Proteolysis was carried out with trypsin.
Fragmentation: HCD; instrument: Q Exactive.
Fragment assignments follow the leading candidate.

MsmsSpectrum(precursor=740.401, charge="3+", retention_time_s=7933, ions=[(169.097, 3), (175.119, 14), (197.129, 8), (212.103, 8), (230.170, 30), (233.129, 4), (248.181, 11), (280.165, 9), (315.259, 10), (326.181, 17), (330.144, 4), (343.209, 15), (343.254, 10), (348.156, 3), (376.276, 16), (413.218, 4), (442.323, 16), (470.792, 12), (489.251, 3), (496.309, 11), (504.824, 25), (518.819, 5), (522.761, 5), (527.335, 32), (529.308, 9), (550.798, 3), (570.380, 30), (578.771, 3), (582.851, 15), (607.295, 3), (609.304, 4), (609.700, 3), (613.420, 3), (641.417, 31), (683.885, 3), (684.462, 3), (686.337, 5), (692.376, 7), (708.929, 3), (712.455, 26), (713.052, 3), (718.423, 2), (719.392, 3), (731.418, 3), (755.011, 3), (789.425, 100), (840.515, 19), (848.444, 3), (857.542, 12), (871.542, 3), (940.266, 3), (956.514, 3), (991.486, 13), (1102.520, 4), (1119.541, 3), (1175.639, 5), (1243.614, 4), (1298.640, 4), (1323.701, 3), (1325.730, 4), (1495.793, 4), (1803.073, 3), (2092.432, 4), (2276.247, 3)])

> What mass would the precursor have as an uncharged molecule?
From (m/z − 1.00728) × 3 we get 2218.181 Da.

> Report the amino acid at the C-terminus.
Arginine [R].

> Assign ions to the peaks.
175.119 [y1+ +R]; 343.209 [y3+ +PA]; 529.308 [y5+ +SV]; 692.376 [y6+ +Y]; 789.425 [y7+ +P]; 991.486 [y9+ +SD]; 1119.541 [y10+ +Q]; 343.254 [b1+ +[TMT6plex]-L]; 442.323 [b2+ +V]; 570.380 [b3+ +Q]; 641.417 [b4+ +A]; 712.455 [b5+ +A]; 840.515 [b6+ +Q]; 326.181 [y3-NH3+]; 1102.520 [y10-NH3+]; 315.259 [a1+]; 613.420 [a4+]; 684.462 [a5+]; 169.097 [PA internal]; 197.129 [VP internal]; 330.144 [PYS-H2O internal]; 348.156 [PYS internal]; 230.170 [intact tag]

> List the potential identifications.
[TMT6plex]-LVQAAQM[Oxidation]LQSDPYSVPAR
Reliability: good, 90%
Also possible: none close